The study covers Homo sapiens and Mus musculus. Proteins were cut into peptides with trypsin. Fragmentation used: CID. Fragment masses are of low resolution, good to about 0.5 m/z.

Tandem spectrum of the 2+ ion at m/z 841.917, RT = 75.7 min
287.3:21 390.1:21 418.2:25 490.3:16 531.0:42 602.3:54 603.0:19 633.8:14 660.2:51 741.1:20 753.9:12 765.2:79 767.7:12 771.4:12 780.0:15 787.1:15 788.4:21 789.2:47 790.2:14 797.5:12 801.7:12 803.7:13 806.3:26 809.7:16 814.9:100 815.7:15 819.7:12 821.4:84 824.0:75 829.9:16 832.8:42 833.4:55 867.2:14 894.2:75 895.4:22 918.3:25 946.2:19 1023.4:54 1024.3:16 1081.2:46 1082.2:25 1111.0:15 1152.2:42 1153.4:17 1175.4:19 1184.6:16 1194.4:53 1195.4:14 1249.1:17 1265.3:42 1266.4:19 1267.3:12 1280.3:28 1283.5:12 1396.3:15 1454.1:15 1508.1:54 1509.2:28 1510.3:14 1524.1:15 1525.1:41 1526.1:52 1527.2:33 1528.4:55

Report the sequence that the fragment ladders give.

The precursor at m/z 841.917, charge 2+, has a neutral mass of 1681.819 Da.

y-ion ladder, read starting at the C-terminus, from H2O plus a proton (19.018):
y? 531.0: +512.0 = a gap, not read here
y? 660.2: +129.2 = E
y? 789.2: +129.0 = E
y? 918.3: +129.1 = E
y? 1081.2: +162.9 = Y
y? 1194.4: +113.2 = L/I
y? 1265.3: +70.9 = A
y? 1396.3: +131.0 = M
What remains between the final y ion and the whole peptide (MH+)? 286.5 = G with the terminal +229.16

The b ladder begins at 1.007 (a proton) and is read from the N-terminus:
b2 418.2: +417.2 = possibly G + M, or S + T, after taking off the terminal +229.16
b4 602.3: +184.1 = possibly A + L/I, or P + S
b5 765.2: +162.9 = Y
b6 894.2: +129.0 = E
b7 1023.4: +129.2 = E
b8 1152.2: +128.8 = E
b9 1280.3: +128.1 = Q
Between the last b ion and the whole peptide (MH+ - H2O): 384.5 = a gap, not read here

The steps fix [TMT6plex]-GMALYEEEQ(384.5 Da), where a mass stands for residues that they leave open. Any L could be I.

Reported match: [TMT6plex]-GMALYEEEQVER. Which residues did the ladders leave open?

The gap of 384.5 is VER, calculated 384.212.
Its calculated mass is 1681.818 Da, and the precursor gives 1681.819.

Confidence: firm, 99%
What each peak is: a2 390.1, b2 418.2, y4 531.0, b4 602.3, y5 660.2, b5 765.2, y6 789.2, y6 isotope 790.2, precursor-H2O++ 832.8, b6 894.2, b6 isotope 895.4, y7 918.3, b7 1023.4, b7 isotope 1024.3, y8 1081.2, y8 isotope 1082.2, b8 1152.2, b8 isotope 1153.4, y9 1194.4, y9 isotope 1195.4, y10 1265.3, y10 isotope 1266.4, b9 1280.3, y11 1396.3